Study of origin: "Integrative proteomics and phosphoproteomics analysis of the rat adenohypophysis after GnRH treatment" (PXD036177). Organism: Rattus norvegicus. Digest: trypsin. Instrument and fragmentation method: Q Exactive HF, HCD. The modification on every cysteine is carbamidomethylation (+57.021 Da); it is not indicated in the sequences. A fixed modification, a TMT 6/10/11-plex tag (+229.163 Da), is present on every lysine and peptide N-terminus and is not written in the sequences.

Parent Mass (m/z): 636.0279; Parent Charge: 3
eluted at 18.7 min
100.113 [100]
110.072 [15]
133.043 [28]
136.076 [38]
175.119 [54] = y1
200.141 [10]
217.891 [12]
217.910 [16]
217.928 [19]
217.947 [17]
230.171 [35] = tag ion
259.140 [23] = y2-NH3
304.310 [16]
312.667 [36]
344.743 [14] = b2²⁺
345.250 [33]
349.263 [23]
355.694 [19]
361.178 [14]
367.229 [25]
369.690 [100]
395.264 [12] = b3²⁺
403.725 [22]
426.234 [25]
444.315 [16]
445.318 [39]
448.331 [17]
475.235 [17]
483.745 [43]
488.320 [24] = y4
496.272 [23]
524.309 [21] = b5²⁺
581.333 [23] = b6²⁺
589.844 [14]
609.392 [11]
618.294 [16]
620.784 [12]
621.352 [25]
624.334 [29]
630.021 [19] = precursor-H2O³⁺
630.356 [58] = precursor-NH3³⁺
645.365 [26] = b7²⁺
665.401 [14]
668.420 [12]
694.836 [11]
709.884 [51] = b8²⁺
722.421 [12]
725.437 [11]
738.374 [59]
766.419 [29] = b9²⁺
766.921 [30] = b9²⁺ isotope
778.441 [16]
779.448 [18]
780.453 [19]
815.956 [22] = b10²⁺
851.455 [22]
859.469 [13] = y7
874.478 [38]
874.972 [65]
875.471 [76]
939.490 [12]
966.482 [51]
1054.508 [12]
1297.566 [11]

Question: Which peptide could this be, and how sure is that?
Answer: KTTEENQELVTR, 99%